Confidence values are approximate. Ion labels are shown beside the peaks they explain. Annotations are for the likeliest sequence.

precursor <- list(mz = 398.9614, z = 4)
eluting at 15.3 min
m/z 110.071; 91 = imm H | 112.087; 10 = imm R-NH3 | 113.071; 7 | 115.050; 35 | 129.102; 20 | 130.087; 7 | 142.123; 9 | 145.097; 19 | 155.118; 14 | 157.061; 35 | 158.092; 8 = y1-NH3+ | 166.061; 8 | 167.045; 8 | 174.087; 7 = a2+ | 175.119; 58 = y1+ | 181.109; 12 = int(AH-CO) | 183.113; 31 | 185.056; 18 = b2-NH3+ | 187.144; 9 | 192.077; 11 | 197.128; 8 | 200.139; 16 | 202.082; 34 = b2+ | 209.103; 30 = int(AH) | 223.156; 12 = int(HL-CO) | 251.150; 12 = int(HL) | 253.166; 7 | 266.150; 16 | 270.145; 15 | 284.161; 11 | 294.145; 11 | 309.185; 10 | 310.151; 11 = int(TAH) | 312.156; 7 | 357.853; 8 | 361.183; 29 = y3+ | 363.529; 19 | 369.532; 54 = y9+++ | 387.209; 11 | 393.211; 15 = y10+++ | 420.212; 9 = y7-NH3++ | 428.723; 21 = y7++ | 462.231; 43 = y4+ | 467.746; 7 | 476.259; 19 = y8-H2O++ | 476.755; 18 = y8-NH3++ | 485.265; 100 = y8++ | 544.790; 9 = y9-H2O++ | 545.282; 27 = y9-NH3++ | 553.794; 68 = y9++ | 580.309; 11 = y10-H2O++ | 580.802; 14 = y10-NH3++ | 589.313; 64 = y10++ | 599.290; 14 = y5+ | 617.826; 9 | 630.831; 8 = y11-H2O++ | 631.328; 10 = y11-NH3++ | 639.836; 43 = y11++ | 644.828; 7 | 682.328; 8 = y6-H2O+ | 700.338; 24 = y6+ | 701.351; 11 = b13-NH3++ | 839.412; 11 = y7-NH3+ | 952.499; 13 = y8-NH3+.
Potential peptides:
* SNLTAHLRTHTGER | 0.99
Molecular formula: C65H109N25O22
Monoisotopic mass: 1591.8179 Da
Explained intensity: 72%
Backbone bonds with an ion: 11 of 13

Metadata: Experimental condition: run type: standard. Method used for fragmentation: HCD. Origin: chemical peptide synthesis.